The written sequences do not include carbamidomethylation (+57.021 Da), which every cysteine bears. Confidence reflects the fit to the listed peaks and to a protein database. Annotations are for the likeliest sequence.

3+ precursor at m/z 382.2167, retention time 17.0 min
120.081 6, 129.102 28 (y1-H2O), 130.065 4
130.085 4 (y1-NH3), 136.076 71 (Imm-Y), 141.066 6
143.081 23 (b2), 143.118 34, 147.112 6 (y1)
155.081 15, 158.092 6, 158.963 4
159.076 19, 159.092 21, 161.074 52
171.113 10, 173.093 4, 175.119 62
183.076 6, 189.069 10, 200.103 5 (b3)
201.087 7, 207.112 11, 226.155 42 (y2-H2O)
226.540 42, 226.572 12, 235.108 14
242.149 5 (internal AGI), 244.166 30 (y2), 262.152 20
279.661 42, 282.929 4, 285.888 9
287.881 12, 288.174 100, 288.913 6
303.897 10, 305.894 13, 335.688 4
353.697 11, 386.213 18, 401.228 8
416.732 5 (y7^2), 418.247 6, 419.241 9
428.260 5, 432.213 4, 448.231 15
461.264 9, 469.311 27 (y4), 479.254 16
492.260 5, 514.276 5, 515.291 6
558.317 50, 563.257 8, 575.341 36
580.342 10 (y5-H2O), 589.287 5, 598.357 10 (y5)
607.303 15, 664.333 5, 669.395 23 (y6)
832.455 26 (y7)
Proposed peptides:
- AAGIYAEPKPK [0.99]
Modifications: none; Theoretical neutral mass: 1143.6288 Da; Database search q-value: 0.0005; Precursor neutral mass: 1143.628 Da; Residues whose order the peaks leave open: P8-K9

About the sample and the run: This sample is of Fomitopsis pinicola origin. Enzyme used for proteolysis: trypsin. The instrument used was Orbitrap Exploris 480.